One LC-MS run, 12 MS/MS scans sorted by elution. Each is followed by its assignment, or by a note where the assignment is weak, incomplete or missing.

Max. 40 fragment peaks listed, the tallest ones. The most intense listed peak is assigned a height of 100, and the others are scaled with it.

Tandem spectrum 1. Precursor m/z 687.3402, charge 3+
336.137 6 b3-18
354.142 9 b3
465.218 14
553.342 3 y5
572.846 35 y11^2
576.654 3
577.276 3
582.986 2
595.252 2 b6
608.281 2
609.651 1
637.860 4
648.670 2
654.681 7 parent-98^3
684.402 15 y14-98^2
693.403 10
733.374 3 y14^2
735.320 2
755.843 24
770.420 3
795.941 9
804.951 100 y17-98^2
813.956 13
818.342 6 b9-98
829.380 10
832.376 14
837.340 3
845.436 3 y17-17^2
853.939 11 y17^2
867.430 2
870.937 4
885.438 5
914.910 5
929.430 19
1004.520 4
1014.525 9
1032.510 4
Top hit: DTHPGSPGS[Phospho]PGPALRPLPAR (confidence 0.50); alternatively DTHPGS[Phospho]PGSPGPALRPLPAR (confidence 0.10)
These differ only in where the modification sits.

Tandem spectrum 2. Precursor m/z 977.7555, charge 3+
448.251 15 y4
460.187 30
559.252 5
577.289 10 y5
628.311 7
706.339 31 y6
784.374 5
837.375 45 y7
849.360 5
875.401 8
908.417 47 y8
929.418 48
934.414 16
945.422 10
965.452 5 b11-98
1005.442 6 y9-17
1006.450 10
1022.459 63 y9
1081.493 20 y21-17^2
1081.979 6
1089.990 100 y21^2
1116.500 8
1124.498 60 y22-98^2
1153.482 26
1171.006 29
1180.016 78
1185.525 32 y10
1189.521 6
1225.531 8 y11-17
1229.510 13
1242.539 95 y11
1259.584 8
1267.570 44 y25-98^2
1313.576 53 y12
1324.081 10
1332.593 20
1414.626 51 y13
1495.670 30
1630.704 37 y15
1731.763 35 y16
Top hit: VAESAQS[Phospho]PAAAHTTDTAGYNAMEESVSR (confidence 0.98)

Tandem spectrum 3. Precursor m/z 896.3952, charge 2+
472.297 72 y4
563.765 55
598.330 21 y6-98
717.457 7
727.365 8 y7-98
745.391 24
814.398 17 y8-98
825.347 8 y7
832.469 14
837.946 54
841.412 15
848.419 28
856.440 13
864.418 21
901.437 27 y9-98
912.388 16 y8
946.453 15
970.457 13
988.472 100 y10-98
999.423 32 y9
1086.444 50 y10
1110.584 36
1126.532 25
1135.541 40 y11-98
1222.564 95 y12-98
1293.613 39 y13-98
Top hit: IASEASFSSSEGS[Phospho]PLSR (confidence 0.90); alternatively IASEASFSSS[Phospho]EGSPLSR (confidence 0.10)
These differ only in where the modification sits.

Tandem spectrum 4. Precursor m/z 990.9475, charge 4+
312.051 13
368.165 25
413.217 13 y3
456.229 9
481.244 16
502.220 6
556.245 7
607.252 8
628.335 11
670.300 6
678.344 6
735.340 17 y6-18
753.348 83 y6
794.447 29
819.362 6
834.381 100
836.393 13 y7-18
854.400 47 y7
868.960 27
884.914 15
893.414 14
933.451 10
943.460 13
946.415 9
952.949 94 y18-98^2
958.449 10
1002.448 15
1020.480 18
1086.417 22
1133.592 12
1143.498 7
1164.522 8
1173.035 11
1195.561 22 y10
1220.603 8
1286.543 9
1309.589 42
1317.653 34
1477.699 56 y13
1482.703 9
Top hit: QVPVM[Oxidation]QGTGMQGASIQGGSQPGGFS[Phospho]PGQNQVTPQDHEK (confidence 0.50)

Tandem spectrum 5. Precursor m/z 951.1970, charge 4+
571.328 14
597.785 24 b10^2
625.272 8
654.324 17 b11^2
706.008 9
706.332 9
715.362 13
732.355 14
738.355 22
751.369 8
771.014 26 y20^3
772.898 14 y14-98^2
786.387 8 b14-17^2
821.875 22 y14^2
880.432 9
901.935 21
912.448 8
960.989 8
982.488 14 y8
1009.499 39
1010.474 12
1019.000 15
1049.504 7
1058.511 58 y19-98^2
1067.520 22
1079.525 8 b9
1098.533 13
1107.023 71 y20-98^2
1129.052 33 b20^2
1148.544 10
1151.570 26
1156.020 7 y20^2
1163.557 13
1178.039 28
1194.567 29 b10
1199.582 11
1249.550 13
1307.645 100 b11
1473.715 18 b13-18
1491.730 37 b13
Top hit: VKEVHDELEDLPSPPPPLS[Phospho]PPPTTS[Phospho]PHKQTEDK (confidence 0.75); alternatively VKEVHDELEDLPSPPPPLS[Phospho]PPPTT[Phospho]SPHKQTEDK (confidence 0.05); alternatively VKEVHDELEDLPSPPPPLS[Phospho]PPPT[Phospho]TSPHKQTEDK (confidence 0.05)
These differ only in where the modification sits.

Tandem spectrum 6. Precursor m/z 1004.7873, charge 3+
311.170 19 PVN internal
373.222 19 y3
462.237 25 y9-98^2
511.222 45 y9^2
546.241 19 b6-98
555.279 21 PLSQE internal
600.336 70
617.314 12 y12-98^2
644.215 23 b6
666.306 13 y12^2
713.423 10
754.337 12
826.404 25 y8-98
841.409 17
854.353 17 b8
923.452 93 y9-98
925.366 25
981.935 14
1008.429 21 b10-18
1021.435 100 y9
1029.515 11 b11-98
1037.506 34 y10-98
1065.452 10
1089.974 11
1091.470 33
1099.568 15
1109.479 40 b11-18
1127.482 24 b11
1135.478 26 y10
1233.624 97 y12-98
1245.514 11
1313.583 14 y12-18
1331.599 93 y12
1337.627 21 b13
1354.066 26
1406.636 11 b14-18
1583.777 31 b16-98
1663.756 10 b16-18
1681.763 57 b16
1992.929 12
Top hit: HGGS[Phospho]PQPLATTPLSQEPVNPPSEAS[Phospho]PTR (confidence 0.75); alternatively HGGS[Phospho]PQPLATTPLSQEPVNPPS[Phospho]EASPTR (confidence 0.10)
These differ only in where the modification sits.

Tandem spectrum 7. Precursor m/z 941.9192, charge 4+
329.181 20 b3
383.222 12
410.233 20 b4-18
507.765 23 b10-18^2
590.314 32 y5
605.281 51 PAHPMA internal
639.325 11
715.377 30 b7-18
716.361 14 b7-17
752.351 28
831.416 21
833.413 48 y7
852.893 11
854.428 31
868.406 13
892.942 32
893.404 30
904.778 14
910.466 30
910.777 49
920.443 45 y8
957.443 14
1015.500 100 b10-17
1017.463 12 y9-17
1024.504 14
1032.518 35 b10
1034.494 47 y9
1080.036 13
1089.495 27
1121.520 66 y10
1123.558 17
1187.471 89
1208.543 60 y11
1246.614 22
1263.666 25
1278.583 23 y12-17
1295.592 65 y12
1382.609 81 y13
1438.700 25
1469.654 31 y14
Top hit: QSLVPAHPMAPPS[Phospho]PSTTSSNNNSSSSSNSGWDQLSK (confidence 0.50); alternatively QSLVPAHPMAPPSPS[Phospho]TTSSNNNSSSSSNSGWDQLSK (confidence 0.10); alternatively QSLVPAHPMAPPSPSTTS[Phospho]SNNNSSSSSNSGWDQLSK (confidence 0.10); alternatively QSLVPAHPMAPPSPSTTSS[Phospho]NNNSSSSSNSGWDQLSK (confidence 0.10)
These differ only in where the modification sits.

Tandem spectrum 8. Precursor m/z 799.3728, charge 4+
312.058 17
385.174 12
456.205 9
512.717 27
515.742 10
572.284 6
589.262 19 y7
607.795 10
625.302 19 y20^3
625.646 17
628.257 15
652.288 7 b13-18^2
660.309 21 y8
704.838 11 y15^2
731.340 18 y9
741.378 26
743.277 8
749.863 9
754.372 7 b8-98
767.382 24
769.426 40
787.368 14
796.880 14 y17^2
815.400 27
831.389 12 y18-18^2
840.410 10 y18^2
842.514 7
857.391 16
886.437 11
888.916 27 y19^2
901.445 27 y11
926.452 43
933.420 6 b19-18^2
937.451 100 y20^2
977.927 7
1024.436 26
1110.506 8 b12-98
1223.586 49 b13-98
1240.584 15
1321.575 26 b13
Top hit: KGDGVLDS[Phospho]PDSGLPPSPSPSHWGLAAGGGGGER (confidence 0.85); alternatively KGDGVLDSPDS[Phospho]GLPPSPSPSHWGLAAGGGGGER (confidence 0.05)
These differ only in where the modification sits.

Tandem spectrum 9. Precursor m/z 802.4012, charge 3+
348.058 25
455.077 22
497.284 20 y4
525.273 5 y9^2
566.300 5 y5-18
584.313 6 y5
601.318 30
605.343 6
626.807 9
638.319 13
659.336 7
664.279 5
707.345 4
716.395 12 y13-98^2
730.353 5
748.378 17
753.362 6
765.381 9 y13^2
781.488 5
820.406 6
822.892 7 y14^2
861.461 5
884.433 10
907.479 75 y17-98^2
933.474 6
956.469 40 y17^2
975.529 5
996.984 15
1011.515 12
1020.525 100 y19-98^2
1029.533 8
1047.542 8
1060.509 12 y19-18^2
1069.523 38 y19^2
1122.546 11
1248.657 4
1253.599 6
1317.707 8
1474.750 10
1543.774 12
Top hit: APVPEPGLDLSLS[Phospho]PRPDSPQPR (confidence 0.45); alternatively APVPEPGLDLSLSPRPDS[Phospho]PQPR (confidence 0.30); alternatively APVPEPGLDLS[Phospho]LSPRPDSPQPR (confidence 0.10)
These differ only in where the modification sits.

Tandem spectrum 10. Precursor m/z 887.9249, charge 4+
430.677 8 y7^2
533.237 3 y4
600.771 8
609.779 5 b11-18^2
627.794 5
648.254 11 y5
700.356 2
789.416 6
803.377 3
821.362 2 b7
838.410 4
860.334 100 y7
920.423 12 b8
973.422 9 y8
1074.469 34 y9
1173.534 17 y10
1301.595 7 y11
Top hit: KINSS[Phospho]PNVNTTASGVEDLNIIQVTIPDDDNER (confidence 0.70); alternatively KINS[Phospho]SPNVNTTASGVEDLNIIQVTIPDDDNER (confidence 0.20)
These differ only in where the modification sits.

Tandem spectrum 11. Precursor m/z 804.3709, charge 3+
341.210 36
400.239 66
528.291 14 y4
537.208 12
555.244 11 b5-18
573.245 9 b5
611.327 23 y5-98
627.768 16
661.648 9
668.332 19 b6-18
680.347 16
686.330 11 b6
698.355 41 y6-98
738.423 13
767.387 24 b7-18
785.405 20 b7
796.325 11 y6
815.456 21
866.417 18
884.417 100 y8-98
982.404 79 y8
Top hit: ENLTDLVVDTDTLGEST[Phospho]QPQR (confidence 0.80); alternatively ENLTDLVVDTDTLGES[Phospho]TQPQR (confidence 0.10)
These differ only in where the modification sits.

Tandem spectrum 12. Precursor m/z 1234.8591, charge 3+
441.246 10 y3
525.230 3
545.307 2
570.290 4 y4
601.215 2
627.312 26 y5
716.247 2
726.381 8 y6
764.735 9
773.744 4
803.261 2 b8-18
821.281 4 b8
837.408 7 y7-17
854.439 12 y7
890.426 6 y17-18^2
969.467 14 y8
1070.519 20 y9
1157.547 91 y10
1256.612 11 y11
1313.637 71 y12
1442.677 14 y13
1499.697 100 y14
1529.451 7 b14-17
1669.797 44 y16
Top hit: TDADSESDNS[Phospho]DNNTIFVQGLGEGVSTDQVGEFFK (confidence 0.55); alternatively TDADSESDNSDNNT[Phospho]IFVQGLGEGVSTDQVGEFFK (confidence 0.10); alternatively T[Phospho]DADSESDNSDNNTIFVQGLGEGVSTDQVGEFFK (confidence 0.10); alternatively TDADS[Phospho]ESDNSDNNTIFVQGLGEGVSTDQVGEFFK (confidence 0.05)
These differ only in where the modification sits.

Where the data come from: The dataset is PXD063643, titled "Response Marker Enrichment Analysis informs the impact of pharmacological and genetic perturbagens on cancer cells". Source species: Homo sapiens. This study builds and validates an enrichment method, Response Marker Enrichment Analysis, for inferring the effects of drugs on cancer cells from proteomics data. In this phosphoproteomics set, three acute myeloid leukaemia cell lines (P31/FUJ, MV4-11, HL-60) were treated with cytarabine for 2, 6 or 24 hours or left as controls, in triplicate, to build compound activity marker signatures. Experimental condition: strain: P31/FUJ; material: acute myeloid leukaemia cell line cells; health: acute myeloid leukaemia; treatment: cytarabine; dose: 2 µM; time: 2 h; extract: phosphopeptide enrichment (TiO2). Proteins were proteolysed with trypsin. Instrument of acquisition: Q Exactive.